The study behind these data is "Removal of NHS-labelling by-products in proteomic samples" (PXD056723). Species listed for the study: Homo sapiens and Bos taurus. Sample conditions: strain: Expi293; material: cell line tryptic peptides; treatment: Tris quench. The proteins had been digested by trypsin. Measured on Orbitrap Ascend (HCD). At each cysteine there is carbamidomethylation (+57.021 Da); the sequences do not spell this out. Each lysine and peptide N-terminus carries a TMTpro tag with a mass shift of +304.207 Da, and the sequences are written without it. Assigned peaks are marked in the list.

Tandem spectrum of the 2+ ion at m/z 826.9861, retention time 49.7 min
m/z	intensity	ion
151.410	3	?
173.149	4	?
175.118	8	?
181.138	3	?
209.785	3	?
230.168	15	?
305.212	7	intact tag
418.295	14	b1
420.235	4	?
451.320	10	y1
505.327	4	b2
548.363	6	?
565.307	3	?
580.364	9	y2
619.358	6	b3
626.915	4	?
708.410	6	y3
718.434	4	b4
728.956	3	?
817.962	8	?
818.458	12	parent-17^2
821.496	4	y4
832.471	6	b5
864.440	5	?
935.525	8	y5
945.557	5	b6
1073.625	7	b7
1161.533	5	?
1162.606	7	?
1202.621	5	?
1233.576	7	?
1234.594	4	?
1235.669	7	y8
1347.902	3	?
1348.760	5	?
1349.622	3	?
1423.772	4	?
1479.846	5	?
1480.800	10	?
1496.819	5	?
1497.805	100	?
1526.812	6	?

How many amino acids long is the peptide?
Length: 9 residues.

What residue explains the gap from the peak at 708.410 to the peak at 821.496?
Gap 113.086: leucine or isoleucine (L/I), residue mass 113.084.

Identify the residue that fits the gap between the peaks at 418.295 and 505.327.
A difference of 87.032 is observed; it matches serine (S), residue mass 87.032.

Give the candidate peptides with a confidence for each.
LSNVNLQEK - 0.99

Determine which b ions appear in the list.
b1, b2, b3, b4, b5, b6 and b7.

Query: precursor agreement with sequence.
With a calculated m/z of 826.9950, the error comes to -10.7 ppm.

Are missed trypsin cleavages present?
Missed sites: 0.